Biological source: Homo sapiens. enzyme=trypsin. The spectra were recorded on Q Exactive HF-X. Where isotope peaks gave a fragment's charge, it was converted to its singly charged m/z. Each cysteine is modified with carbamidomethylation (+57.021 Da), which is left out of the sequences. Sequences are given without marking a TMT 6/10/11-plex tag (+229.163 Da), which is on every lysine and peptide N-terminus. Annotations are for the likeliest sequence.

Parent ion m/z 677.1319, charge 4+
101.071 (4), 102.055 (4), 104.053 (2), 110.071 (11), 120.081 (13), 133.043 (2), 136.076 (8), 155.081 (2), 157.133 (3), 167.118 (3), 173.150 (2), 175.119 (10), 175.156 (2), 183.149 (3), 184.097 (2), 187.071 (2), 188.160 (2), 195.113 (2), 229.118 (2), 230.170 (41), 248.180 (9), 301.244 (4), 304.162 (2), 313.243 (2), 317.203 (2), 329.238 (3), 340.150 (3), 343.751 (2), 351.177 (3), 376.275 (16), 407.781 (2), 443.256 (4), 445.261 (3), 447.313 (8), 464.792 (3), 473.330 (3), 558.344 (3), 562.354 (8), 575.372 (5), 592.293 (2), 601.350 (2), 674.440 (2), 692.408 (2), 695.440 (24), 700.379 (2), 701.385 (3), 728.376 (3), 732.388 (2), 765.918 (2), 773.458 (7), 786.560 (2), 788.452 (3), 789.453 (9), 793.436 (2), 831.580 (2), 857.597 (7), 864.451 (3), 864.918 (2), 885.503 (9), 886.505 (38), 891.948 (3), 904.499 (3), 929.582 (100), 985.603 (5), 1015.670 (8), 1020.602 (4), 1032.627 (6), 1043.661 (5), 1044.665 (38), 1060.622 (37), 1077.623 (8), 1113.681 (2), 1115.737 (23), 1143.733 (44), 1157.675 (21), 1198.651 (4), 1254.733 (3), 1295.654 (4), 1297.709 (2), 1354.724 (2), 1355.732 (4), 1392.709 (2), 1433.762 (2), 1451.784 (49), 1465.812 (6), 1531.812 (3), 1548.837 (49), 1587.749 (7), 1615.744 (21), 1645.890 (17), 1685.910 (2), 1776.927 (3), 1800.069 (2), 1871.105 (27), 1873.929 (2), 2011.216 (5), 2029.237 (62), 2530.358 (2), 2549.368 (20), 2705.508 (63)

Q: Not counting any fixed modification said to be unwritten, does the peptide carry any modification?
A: The answer is no.

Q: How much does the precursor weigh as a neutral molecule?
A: First m/z − 1.00728, then × 4: 2704.498 Da.

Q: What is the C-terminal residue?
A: Arginine (R)

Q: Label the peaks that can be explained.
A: 175.119 y1 +R, 695.440 y3 +YK, 1020.602 y6 +PID, 1077.623 y7 +G, 1297.709 y9 +GY, 1354.724 y10 +G, 1451.784 y11 +P, 1548.837 y12 +P, 1645.890 y13 +P, 1776.927 y14 +M, 329.238 b1 +V, 343.751 b2(2+) +K, 407.781 b3(2+) +Q, 929.582 b4 +D, 1060.622 b5 +M, 1157.675 b6 +P, 1254.733 b7 +P, 1465.812 b10 +PGG, 1685.910 b12 +YG, 793.436 y4-NH3, 1433.762 y11-H2O, 1531.812 y12-NH3, 765.918 y12-H2O(2+), 301.244 a1, 786.560 a3, 1032.627 a5, 2705.508 precursor, 601.350 internal-KQD, 732.388 internal-KQDM, 101.071 immonium Q, 104.053 immonium M, 136.076 immonium Y, 230.170 whole tag

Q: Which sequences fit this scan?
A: {"VKQDMPPPGGYGPIDYKR": "almost certain"}

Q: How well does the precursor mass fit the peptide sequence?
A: Error in ppm: +0.2 (calculated m/z 677.1318).